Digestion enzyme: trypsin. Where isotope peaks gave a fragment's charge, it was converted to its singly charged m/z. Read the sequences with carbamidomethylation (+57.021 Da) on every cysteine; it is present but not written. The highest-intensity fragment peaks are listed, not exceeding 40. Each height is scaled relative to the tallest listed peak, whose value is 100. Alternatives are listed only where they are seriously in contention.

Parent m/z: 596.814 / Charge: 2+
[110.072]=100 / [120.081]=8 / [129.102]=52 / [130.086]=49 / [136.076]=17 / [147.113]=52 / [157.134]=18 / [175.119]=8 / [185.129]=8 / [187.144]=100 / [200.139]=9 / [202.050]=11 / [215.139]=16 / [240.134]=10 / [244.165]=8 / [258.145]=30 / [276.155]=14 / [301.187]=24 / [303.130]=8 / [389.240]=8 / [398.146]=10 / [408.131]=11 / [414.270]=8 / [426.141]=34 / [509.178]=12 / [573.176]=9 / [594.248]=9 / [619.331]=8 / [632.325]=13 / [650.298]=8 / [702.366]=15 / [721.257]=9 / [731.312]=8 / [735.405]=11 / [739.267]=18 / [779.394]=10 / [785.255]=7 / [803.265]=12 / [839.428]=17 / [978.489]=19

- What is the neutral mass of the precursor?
  The calculation (m/z − 1.00728) × 2 returns 1191.613 Da.

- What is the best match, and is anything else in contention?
  TIDQGYTIGPK (99%)

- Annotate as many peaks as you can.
  - y1+, 147.113
- y2+, 244.165
- y3+, 301.187
- y4+, 414.270
- y7+, 735.405
- y9+, 978.489
- b2+, 215.139
- y1-H2O+, 129.102
- y1-NH3+, 130.086
- a2+, 187.144
- immonium Y, 136.076

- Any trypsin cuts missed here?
  It has none.

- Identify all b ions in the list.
  b2.